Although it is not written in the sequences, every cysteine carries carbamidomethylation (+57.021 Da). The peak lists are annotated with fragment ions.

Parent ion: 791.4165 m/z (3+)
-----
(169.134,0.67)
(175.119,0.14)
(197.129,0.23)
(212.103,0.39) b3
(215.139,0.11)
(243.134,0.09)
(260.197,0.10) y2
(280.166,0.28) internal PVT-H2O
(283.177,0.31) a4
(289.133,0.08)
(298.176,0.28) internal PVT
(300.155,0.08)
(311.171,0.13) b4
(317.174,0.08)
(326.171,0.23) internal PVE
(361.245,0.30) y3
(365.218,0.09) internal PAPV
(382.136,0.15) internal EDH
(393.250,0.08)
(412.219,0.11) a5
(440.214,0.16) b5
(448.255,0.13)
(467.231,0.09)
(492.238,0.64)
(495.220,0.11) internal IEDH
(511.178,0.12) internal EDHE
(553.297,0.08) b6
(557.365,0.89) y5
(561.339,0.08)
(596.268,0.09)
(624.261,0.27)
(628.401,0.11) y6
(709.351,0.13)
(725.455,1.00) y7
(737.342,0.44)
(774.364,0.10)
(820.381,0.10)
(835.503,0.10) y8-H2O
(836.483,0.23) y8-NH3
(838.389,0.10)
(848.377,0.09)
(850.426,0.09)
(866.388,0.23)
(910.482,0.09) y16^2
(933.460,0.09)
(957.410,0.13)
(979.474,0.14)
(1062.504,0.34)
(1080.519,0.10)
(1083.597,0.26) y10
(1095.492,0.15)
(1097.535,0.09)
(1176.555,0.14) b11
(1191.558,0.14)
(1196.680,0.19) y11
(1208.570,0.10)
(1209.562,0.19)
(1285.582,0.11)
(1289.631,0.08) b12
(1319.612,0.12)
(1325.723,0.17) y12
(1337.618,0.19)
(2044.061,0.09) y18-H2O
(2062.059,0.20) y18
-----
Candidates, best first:
  GGPVEIIEDHELTEQPAPVTIK	near certain, 99%
Modifications: none | Elemental formula: C105H170N26O36 | Calculated monoisotopic mass: 2371.2271 Da | Explained intensity: 51% | Cleavages seen: 12 of 21 | Measured neutral mass: 2371.228 Da

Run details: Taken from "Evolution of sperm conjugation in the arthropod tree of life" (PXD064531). Peptides were produced with trypsin as the protease. The instrument was Orbitrap Fusion Lumos.